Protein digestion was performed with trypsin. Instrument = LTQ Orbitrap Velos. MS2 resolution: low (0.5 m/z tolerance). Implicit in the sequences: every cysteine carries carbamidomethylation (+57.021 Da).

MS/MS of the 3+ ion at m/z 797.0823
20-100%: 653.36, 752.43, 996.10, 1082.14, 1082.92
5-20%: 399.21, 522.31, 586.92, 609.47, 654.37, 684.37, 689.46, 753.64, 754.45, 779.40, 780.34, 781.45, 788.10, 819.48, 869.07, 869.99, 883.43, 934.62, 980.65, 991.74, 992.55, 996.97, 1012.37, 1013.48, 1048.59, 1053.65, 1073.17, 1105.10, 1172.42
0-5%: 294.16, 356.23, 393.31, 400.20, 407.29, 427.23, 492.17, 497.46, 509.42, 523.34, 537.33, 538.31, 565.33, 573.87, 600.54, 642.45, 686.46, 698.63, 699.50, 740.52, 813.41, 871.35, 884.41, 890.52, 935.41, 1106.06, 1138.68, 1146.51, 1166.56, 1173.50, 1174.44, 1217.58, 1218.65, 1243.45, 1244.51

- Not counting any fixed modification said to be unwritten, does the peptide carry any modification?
  Yes, the peptide bears a SILAC label on K7 and a heavy SILAC label on R20.

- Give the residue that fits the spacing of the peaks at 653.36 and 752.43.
  Delta = 99.07; match: valine (V) (residue mass 99.07).

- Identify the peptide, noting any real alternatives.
  IIGDPYK[Label:2H(4)]VQQACEMVMDILR[Label:13C(6)] (near certain, 99%)

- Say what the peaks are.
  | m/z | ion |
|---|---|
| 294.16 | y(2) |
| 399.21 | b(4) |
| 400.20 | b(4) M+1 |
| 407.29 | y(3) |
| 522.31 | y(4) |
| 523.34 | y(4) M+1 |
| 573.87 | b(10)(2+) |
| 609.47 | b(11)(2+) |
| 653.36 | y(5) |
| 654.37 | y(5) M+1 |
| 686.46 | y(11)(2+) |
| 689.46 | b(12)(2+) |
| 752.43 | y(6) |
| 819.48 | b(14)(2+) |
| 869.07 | b(15)(2+) |
| 883.43 | y(7) |
| 884.41 | y(7) M+1 |
| 890.52 | b(8) |
| 934.62 | b(16)(2+) |
| 996.10 | y(16)(2+) |
| 1012.37 | y(8) |
| 1013.48 | y(8) M+1 |
| 1048.59 | b(18)(2+) |
| 1053.65 | y(17)(2+) |
| 1082.14 | y(18)(2+) |
| 1105.10 | b(19)(2+) |
| 1138.68 | y(19)(2+) |
| 1172.42 | y(9) |
| 1173.50 | y(9) M+1 |
| 1217.58 | b(11) |
| 1218.65 | b(11) M+1 |

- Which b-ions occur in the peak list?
  b4, b8, b10, b11, b12, b14, b15, b16, b18 and b19.